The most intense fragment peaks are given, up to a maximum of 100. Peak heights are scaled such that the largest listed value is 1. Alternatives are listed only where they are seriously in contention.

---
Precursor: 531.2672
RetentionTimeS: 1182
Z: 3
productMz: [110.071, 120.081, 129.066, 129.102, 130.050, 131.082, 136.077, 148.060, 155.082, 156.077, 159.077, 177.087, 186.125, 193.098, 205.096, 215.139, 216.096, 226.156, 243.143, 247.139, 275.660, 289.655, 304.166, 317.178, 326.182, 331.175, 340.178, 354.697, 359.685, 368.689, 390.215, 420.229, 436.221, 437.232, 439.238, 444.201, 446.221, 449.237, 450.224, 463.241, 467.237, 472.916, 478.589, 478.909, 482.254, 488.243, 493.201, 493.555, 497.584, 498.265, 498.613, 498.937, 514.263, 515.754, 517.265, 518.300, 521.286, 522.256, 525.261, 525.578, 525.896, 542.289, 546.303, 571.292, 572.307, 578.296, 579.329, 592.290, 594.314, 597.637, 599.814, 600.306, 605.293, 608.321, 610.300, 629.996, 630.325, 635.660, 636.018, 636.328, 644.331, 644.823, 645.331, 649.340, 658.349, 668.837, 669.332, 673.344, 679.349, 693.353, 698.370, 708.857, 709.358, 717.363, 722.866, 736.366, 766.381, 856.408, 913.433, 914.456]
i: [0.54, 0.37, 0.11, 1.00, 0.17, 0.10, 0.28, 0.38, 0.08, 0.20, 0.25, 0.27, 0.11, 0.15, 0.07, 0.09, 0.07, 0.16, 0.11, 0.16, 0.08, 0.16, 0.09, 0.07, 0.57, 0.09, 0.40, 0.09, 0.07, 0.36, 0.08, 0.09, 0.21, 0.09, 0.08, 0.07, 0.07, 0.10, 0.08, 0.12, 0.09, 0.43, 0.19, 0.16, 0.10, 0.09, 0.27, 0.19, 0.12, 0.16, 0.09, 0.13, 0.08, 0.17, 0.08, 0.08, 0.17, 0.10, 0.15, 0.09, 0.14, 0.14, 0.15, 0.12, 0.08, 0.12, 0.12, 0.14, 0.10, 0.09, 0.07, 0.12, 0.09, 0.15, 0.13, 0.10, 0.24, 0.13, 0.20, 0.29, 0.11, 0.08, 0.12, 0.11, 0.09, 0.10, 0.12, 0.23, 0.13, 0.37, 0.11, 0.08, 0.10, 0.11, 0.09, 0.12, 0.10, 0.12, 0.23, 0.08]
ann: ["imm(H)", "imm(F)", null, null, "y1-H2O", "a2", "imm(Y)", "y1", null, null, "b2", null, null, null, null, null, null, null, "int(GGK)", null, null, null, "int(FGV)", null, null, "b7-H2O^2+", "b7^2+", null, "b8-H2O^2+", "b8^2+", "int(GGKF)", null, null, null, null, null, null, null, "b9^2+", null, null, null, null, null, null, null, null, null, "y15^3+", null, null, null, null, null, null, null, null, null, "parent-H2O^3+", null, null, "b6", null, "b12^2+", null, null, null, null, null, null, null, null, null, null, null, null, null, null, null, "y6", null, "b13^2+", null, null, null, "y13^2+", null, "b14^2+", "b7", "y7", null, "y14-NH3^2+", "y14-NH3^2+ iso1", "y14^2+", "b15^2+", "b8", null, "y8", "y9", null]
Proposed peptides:
1) TGPKASHGYGGKFGVE (99%)
Calculated monoisotopic mass: 1590.7791 Da
Mass error: +0.4 ppm
Share of listed intensity explained: 37%
Bonds covered: 12 of 15
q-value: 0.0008
Taxon: Homo sapiens
Order not fixed by the main ion series: K4-S6, G11-K12

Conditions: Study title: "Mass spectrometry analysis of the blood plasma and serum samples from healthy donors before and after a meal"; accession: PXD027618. The sample derives from Homo sapiens. Which protease was used? None; the peptides were measured undigested. The mass spectrometer used for acquisition was Q Exactive HF.